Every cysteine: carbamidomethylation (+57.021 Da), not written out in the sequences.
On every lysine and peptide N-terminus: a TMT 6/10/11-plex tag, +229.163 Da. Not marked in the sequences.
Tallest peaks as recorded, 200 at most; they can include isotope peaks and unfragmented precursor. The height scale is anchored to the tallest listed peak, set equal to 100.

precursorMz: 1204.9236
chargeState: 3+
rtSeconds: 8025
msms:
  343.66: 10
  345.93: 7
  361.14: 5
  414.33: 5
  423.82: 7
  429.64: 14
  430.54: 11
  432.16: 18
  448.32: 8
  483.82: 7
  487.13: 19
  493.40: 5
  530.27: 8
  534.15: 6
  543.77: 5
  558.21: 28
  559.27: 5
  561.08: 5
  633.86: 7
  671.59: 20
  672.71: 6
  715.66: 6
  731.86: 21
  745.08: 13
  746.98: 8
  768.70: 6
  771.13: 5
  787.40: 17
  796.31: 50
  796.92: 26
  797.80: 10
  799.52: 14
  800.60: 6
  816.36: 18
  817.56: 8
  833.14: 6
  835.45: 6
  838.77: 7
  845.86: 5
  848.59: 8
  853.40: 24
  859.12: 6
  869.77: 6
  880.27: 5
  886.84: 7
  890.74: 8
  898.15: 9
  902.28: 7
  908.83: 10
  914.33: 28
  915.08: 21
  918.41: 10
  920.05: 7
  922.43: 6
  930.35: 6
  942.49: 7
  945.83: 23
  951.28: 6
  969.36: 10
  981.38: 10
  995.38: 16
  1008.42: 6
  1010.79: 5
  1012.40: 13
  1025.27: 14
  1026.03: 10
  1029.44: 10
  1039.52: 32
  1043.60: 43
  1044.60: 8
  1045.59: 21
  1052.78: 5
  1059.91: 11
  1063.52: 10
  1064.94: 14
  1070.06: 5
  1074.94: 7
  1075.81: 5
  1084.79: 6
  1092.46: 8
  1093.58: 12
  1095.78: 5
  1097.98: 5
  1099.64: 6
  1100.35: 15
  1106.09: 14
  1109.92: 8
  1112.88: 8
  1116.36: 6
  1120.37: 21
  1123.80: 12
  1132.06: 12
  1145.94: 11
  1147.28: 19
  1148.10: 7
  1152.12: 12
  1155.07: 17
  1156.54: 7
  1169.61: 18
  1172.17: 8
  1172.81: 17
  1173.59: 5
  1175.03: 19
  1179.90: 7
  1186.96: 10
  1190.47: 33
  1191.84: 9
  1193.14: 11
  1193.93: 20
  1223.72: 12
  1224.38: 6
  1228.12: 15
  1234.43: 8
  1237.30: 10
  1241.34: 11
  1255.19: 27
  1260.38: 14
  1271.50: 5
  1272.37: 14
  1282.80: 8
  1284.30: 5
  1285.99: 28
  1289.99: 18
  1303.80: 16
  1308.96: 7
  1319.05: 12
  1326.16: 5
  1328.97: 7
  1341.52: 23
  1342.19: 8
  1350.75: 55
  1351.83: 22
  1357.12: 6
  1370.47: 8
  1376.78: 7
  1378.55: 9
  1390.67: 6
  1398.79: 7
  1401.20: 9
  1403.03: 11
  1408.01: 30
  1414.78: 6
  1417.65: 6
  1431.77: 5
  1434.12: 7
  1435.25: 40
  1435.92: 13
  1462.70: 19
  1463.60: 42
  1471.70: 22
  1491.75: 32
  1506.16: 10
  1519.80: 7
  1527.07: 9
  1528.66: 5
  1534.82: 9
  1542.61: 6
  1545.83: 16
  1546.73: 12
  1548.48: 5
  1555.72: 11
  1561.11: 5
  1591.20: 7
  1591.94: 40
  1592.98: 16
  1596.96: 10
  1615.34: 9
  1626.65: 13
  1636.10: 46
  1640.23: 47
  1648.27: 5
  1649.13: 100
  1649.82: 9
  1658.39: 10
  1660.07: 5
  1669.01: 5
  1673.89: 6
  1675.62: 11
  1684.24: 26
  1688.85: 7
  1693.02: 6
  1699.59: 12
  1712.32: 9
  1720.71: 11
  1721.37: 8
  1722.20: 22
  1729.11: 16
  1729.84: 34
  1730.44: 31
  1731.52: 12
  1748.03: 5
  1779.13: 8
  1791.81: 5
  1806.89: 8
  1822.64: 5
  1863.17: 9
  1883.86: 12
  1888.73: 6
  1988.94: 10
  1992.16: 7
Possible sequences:
* ISGALQDEFLQNMTEDEKCEALAEDAAR 0.99
Modified residues: only the fixed ones
Monoisotopic mass: 3611.7489 Da
Mass error: +0.0 ppm
Bond coverage: 19 of 27
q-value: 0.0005
Source protein: Dead deah box helicase (PAPYR_3135, A0ABQ8UQE9)
Location: 3066-3093
Identified fragments: 432.16 y_4 | 487.13 b_3 | 558.21 b_4 | 559.27 b_4+i | 561.08 y_5 | 731.86 y_11^2 | 796.31 y_12^2 | 799.52 b_6 | 800.60 b_6+i | 816.36 y_8 | 817.56 y_8+i | 914.33 b_7 | 918.41 y_14^2 | 1043.60 b_8 | 1044.60 b_8+i | 1190.47 b_9 | 1303.80 b_10 | 1431.77 b_11 | 1462.70 y_11 | 1471.70 y_23^2 | 1527.07 b_23^2 | 1545.83 b_12 | 1546.73 b_12+i | 1591.20 b_24^2 | 1636.10 y_27^2 | 1640.23 b_25-H2O^2 or b_25-NH3^2 | 1649.13 b_25^2 | 1684.24 b_26^2 | 1688.85 y_13-H2O

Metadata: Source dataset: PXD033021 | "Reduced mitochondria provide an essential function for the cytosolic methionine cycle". The sample comes from Paratrimastix pyriformis. Experimental condition: material: cells; tmt channels: differential centrifugation subcellular fractions (LOPIT). The proteins had been digested by trypsin. Fragmentation was carried out by CID, with Orbitrap Fusion as the instrument. Fragments were measured at unit resolution, so match them within 0.5 m/z.